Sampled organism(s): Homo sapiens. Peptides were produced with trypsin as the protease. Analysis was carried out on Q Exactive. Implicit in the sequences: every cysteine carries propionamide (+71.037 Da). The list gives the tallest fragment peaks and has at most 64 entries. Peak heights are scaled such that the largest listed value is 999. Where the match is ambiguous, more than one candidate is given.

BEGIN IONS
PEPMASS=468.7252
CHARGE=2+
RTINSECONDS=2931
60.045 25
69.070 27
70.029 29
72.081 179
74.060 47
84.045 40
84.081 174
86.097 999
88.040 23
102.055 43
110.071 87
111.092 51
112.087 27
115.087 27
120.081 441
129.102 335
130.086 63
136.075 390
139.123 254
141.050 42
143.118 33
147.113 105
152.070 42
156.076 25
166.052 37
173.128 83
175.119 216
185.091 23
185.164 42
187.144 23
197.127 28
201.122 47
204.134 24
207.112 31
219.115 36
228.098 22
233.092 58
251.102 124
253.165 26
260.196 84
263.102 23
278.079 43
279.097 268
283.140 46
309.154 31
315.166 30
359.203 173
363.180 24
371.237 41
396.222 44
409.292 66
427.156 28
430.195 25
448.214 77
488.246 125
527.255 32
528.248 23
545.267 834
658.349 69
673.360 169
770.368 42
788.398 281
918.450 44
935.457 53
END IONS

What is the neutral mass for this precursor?
(m/z − 1.00728) × 2 = 935.436 Da.

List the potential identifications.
{"YDIPSADR": 0.95}

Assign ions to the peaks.
60.045: imm(S)
86.097: imm(L/I)
88.040: imm(D)
112.087: imm(R-NH3)
136.075: imm(Y)
175.119: y1+
185.091: int. PS
251.102: a2+
279.097: b2+
448.214: y4+
527.255: y5-H2O+
545.267: y5+
658.349: y6+

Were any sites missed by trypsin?
It has none.

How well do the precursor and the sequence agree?
Expected m/z 468.7247; deviation +1.1 ppm.